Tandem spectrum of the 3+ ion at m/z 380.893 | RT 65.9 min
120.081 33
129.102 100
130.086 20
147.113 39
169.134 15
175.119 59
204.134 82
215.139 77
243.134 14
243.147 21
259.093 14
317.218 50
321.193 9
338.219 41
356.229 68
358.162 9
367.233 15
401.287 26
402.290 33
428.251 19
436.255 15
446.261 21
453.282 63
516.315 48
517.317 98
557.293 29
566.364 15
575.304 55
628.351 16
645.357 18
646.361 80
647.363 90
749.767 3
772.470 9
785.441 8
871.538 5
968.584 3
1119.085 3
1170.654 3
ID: NKLPIEELGK
Confidence: 99%
PTMs: none
Molecular formula: C51H89N13O16
Calculated mass: 1139.6550 Da
Explained intensity: 57%
Bonds covered: 8 of 9
Species: Homo sapiens
Fragment annotation: 129.102 y1-H2O, 130.086 y1-NH3, 147.113 y1, 204.134 y2, 215.139 int IE-CO, 243.134 int IE, 243.147 b2, 259.093 int EE, 317.218 y3, 338.219 b3-H2O, 356.229 b3, 428.251 y4-H2O, 436.255 b4-NH3, 446.261 y4, 453.282 b4, 557.293 y5-H2O, 566.364 b5, 575.304 y5, 785.441 y7

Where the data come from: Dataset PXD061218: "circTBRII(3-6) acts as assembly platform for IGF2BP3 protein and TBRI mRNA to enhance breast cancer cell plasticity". The sample under study is from Homo sapiens. The protein sample was treated with trypsin for digestion. The spectra come from Orbitrap Exploris 480, and fragmentation was by HCD.